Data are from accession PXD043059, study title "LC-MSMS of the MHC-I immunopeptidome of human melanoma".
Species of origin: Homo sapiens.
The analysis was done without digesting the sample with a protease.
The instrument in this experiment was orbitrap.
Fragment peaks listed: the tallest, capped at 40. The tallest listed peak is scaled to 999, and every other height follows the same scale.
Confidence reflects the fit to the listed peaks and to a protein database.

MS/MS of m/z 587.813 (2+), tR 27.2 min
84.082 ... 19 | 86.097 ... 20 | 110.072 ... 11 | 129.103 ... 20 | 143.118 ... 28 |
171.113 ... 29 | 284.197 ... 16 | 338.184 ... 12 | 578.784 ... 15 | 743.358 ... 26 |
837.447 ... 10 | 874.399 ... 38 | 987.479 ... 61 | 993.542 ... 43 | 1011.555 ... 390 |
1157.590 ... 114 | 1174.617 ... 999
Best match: AVLMHRERY, 99%
Modified residues: none | Molecular formula: C51H83N17O13S | Intensity explained: 70% | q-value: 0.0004 | Species: Homo sapiens | Observed mass: 1173.611 Da
Annotated peaks:
imm(L/I)	86.097
imm(H)	110.072
a2+	143.118
b2+	171.113
b3+	284.197
y2+	338.184
y5-NH3+	743.358
b7+	837.447
y6-NH3+	874.399
y7-NH3+	987.479
b8+	993.542
p+	1174.617